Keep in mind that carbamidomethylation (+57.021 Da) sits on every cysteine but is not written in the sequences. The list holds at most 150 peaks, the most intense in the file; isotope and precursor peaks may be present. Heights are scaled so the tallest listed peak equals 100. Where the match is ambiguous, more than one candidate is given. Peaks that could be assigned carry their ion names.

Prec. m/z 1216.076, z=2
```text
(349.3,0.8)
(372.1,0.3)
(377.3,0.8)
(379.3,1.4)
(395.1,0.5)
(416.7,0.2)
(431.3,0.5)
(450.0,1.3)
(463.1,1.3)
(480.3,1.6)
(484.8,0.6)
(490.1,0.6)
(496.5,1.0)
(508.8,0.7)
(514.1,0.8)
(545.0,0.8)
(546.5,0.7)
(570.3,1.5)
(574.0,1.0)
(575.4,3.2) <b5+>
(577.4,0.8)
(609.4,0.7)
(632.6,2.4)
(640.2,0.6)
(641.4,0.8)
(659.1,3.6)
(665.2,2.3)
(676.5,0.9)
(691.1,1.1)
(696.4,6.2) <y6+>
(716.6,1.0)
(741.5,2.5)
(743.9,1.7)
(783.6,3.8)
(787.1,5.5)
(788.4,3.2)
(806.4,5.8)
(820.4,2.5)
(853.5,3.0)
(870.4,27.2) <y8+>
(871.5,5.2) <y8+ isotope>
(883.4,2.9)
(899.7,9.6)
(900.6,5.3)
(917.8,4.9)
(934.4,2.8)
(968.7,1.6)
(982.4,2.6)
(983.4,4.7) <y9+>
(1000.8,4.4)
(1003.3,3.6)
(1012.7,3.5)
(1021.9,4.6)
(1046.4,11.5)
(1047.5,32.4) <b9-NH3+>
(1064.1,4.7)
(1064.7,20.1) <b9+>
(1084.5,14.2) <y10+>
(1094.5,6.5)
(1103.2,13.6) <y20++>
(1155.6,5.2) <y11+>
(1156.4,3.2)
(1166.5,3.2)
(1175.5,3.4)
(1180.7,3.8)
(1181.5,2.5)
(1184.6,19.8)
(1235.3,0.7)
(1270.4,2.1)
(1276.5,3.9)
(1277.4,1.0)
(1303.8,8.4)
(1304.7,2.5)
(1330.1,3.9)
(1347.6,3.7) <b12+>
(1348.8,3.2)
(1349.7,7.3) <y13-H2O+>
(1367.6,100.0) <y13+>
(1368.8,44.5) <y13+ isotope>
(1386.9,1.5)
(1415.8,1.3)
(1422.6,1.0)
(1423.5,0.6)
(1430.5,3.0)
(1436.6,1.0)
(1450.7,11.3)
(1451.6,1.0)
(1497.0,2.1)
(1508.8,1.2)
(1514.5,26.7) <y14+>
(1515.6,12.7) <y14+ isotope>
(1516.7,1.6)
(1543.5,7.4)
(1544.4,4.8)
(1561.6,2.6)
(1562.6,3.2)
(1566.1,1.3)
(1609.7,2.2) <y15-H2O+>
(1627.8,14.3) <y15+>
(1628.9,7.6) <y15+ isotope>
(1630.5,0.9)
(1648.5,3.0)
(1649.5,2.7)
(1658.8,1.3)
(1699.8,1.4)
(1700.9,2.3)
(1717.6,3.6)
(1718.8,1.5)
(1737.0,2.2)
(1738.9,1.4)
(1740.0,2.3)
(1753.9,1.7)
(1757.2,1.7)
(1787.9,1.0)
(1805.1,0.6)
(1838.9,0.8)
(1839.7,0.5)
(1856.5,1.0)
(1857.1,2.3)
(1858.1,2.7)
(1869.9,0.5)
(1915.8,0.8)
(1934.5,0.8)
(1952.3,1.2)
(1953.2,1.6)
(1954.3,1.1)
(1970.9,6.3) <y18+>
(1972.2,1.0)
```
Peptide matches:
- ILYANTQLM[Oxidation]PDATISSSETGM[Oxidation]R: 99%
Elemental formula: C101H167N27O38S2 | Calculated mass: 2430.1407 Da | Cleavages seen: 11 of 21 | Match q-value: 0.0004 | Source protein: DNA integrity scanning protein DisA (disA, P37573) | Taxon: Bacillus subtilis

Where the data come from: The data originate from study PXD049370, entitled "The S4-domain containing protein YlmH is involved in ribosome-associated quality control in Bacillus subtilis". Organism: Bacillus subtilis subsp. subtilis str. 168. Sample conditions: strain: 168; material: cells; medium: LB; extract: anti-FLAG affinity pull-down, in-gel tryptic digest. Proteolysis: trypsin. The instrument used was Q Exactive Plus. Low-resolution MS/MS; allow 0.5 m/z on fragment masses.